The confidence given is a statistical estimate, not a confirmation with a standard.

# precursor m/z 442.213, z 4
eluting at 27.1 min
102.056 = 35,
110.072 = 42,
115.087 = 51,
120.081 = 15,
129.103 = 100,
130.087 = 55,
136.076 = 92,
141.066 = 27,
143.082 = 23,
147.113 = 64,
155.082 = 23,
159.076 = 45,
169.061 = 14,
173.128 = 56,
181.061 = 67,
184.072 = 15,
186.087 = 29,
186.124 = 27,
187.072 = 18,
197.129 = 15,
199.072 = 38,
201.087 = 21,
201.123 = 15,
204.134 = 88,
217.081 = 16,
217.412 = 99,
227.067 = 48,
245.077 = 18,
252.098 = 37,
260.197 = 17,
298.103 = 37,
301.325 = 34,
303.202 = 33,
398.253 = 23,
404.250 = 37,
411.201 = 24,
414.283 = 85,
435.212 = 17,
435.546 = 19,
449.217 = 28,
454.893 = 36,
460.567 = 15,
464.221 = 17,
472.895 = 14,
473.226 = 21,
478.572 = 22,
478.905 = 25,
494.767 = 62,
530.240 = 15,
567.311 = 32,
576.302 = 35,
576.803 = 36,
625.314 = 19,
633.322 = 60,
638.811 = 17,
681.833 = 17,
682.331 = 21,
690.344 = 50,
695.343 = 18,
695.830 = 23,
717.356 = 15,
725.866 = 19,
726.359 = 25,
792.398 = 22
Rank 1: EDAANNYARGHYTVGK, probability 0.99
Mods: none; Calculated mass: 1764.8180 Da; Explained intensity: 48%; Bond coverage: 11 of 15; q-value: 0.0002; Measured neutral mass: 1764.823 Da
Assignments: 102.056 is a1, 110.072 is Imm-H, 129.103 is y1-H2O, 130.087 is y1-NH3, 136.076 is Imm-Y, 147.113 is y1, 186.124 is y2-H2O, 204.134 is y2, 217.081 is a2, 227.067 is b2-H2O, 245.077 is b2, 298.103 is b3-H2O, 303.202 is y3, 404.250 is y4, 460.567 is y12³⁺, 494.767 is y9²⁺, 567.311 is y5, 576.302 is y10²⁺, 576.803 is y10²⁺+i, 633.322 is y11²⁺, 681.833 is y12-NH3²⁺, 682.331 is y12-NH3²⁺+i, 690.344 is y12²⁺, 717.356 is y13-NH3²⁺, 725.866 is y13²⁺

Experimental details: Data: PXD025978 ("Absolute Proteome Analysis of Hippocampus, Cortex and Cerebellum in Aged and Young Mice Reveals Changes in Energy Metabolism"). Sample organism: Mus musculus. Recorded for this sample: strain: C57BL/10J; extract: SDS lysate, MED FASP LysC and trypsin digest. Cleaved with trypsin. Mass spectrometer Q Exactive HF, fragmentation HCD.